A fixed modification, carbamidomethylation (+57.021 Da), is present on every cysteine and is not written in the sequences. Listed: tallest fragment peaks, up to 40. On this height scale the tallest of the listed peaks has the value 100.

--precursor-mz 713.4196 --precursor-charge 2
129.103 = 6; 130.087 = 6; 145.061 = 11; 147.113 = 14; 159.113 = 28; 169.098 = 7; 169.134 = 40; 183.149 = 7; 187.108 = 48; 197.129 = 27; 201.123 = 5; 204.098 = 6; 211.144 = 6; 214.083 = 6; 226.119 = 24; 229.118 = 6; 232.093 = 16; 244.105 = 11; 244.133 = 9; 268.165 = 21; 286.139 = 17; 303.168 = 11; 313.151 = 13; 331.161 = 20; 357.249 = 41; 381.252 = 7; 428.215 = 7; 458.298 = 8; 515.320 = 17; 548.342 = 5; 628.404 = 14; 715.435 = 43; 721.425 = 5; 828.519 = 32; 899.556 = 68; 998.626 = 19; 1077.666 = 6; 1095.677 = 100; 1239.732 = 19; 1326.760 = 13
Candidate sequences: {"VSGSPVALSLGTPIK": 0.99}
Modifications: none
Monoisotopic mass: 1424.8239 Da
Mass error: +0.5 ppm
Matched intensity: 93%
Cleavages seen: 12 of 14
Precursor neutral mass: 1424.825 Da
Residues whose order the peaks leave open: G3-S4, P13-I14
What each peak is:
1095.677 → y11
899.556 → y9
187.108 → b2
715.435 → y7
357.249 → y3
169.134 → internal PV-CO
828.519 → y8
159.113 → a2
197.129 → internal PV
226.119 → b3-H2O
268.165 → internal PVA
331.161 → b4
1239.732 → y13
998.626 → y10
515.320 → y5
232.093 → internal SGS
628.404 → y6
147.113 → y1
313.151 → b4-H2O
1326.760 → y14
145.061 → internal SG
303.168 → a4
458.298 → y4
183.149 → internal PI-CO
428.215 → b5
381.252 → internal PVAL
169.098 → b2-H2O
1077.666 → y11-H2O
211.144 → internal PI
214.083 → internal SGS-H2O
129.103 → y1-H2O
130.087 → y1-NH3
548.342 → y11^2
201.123 → internal LS

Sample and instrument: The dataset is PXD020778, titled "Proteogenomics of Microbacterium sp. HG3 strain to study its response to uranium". The sample under study is from Microbacterium sp. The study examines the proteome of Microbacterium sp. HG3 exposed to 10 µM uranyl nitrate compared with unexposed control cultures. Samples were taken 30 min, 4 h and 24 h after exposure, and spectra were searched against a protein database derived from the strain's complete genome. Conditions of this sample: strain: HG3. Enzymatic digestion was performed using trypsin. Instrument of acquisition: Q Exactive HF.